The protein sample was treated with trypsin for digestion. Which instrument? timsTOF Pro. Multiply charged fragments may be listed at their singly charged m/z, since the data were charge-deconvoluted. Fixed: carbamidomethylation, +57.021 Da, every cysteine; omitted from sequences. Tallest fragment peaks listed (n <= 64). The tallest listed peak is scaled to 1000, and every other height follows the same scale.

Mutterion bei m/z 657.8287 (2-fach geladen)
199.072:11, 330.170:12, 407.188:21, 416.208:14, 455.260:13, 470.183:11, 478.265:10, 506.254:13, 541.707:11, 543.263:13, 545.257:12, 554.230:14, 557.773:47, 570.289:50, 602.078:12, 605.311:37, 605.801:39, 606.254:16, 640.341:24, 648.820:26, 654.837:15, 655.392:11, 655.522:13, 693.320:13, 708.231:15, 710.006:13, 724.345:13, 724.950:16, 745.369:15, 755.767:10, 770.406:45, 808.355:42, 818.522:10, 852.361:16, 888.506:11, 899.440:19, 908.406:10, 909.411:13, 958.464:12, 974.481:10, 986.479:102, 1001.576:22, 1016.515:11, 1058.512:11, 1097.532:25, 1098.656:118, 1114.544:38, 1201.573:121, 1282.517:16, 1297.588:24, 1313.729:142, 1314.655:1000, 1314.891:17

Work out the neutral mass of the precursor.
Evaluating 2 × (m/z − 1.00728) gives 1313.643 Da.

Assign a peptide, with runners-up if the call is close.
ISGASEK(lac)DIVHS - 0.90

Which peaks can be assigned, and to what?
416.21 (b5), 455.26 (y4), 545.26 (b6), 557.77 (y10^2), 570.29 (y5), 605.31 (b11^2), 648.82 (parent-H2O^2), 745.37 (b7), 770.41 (y6), 899.44 (y7), 986.48 (y8), 1114.54 (y10), 1201.57 (y11), 1314.66 (parent)

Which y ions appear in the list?
y4, y5, y6, y7, y8, y10 and y11.

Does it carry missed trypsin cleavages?
No, none.

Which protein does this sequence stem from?
Glutamate dehydrogenase 1, mitochondrial (Glud1, P26443), residues 497 to 508.

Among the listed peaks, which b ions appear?
b5, b6, b7 and b11.